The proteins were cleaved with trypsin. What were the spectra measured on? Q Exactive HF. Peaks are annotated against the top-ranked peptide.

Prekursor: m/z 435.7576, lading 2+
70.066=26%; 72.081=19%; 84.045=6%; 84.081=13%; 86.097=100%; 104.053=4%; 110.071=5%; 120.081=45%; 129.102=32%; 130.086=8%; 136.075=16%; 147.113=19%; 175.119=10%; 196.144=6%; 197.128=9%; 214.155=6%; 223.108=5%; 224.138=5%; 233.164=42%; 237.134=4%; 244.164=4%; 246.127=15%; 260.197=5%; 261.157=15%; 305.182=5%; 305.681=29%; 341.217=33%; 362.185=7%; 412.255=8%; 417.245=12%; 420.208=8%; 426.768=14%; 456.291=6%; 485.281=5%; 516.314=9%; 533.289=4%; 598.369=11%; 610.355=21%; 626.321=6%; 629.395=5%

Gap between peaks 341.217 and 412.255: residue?
gap=71.038; residue=alanine (A); residue mass=71.037

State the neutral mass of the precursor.
Mass (neutral) 869.501 Da, computed as (m/z − 1.00728) × 2.

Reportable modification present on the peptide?
The answer is no.

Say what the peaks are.
147.113 y1, 244.164 y2, 341.217 y3, 412.255 y4, 610.355 y6, 305.681 y6^2, 261.157 b2, 129.102 y1-H2O, 130.086 y1-NH3, 233.164 a2, 70.066 imm P, 84.081 imm K-NH3, 86.097 imm L/I, 120.081 imm F

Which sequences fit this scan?
* IFPTAPPK [99%]

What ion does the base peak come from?
m/z 86.097, ion imm L/I, the immonium ion of leucine or isoleucine.

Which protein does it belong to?
Ig-like domain-containing protein (A0A7M7QQW0), residues 3703 to 3710 (not unique: other genes encoding it, 7).